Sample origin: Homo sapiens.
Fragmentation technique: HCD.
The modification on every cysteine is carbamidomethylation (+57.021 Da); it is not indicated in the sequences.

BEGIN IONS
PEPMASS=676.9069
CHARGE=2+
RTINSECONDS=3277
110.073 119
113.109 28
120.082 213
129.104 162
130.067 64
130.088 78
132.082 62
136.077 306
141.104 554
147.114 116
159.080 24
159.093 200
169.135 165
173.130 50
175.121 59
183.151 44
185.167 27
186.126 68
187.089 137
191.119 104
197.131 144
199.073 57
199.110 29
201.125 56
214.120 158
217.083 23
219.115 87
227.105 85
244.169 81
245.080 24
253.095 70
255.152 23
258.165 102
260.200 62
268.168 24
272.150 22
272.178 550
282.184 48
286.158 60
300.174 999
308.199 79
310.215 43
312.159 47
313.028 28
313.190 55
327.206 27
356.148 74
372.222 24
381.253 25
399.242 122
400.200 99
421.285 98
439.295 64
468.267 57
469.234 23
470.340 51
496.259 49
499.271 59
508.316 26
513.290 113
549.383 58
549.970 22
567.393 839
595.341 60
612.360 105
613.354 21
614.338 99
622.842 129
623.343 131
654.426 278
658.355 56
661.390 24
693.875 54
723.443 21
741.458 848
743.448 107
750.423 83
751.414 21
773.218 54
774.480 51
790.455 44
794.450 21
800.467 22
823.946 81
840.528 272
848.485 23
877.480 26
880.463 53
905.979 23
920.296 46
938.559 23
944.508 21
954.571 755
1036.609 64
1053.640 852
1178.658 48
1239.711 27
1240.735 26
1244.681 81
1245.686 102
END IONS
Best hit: IWVNVSSPPLLK
Match probability: 99%
Modifications: none; Chemical formula: C65H105N15O16; Error: +9.5 ppm; Explained intensity: 61%; Species: Homo sapiens; Precursor neutral mass: 1351.799 Da
Assigned peaks:
129.104	y1-18
130.088	y1-17
147.114	y1
159.093	imm. W
186.126	int(VN-28)
214.120	int(VN)
258.165	int(WV-28)
260.200	y2
272.178	a2
286.158	int(WV)
300.174	b2
308.199	int(PPL)
313.190	int(VNV)
399.242	b3
400.200	int(WVN)
421.285	int(PPLL)
470.340	y4
496.259	b4-17
499.271	int(WVNV)
513.290	b4
567.393	y5
612.360	b5
654.426	y6
723.443	y7-18
741.458	y7
840.528	y8
954.571	y9
1036.609	y10-17
1053.640	y10
1239.711	y11